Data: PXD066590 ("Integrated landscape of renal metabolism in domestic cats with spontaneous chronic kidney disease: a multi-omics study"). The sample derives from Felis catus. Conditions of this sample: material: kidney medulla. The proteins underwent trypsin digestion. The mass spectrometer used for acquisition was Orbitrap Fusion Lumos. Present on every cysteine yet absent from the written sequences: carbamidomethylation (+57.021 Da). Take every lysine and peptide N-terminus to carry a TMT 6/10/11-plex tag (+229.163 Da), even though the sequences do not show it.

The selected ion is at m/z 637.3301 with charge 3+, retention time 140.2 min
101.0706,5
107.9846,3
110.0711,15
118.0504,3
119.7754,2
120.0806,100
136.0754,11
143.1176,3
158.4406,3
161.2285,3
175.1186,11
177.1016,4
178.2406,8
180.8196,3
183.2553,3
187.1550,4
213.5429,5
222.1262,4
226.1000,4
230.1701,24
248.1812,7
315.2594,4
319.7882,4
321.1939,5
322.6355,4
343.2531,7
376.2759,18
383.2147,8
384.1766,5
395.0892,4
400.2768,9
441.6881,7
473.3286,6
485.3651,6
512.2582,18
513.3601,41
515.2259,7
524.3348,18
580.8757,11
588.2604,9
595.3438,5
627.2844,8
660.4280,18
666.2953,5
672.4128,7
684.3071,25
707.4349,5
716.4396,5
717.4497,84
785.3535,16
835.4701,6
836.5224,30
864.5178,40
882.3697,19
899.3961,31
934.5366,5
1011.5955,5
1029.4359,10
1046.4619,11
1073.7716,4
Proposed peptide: LGIFGFFNTGDEHAR
Certainty: very strong
Close rivals: none
Mods: only the fixed ones | Calculated monoisotopic mass: 1908.9685 Da | Explained intensity: 76% | Cleavages seen: 13 of 14 | Protein: Carboxylic ester hydrolase (CES1, A0ABI7W0U3) | Taxon: Felis catus | Neutral mass: 1908.968 Da | Order not shown by the fragments: H13-A14
Peaks accounted for:
110.0711 imm H
120.0806 imm F
175.1186 y(1)
230.1701 whole tag
315.2594 a(1)
343.2531 b(1)
383.2147 y(3)
384.1766 y(7)-H2O²⁺
400.2768 b(2)
441.6881 y(8)-NH3²⁺
485.3651 a(3)
512.2582 y(4)
513.3601 b(3)
515.2259 y(9)-NH3²⁺
588.2604 y(10)-H2O²⁺
627.2844 y(5)
660.4280 b(4)
666.2953 y(6)-H2O
684.3071 y(6)
717.4497 b(5)
785.3535 y(7)
836.5224 a(6)
864.5178 b(6)
882.3697 y(8)-NH3
899.3961 y(8)
1011.5955 b(7)
1029.4359 y(9)-NH3
1046.4619 y(9)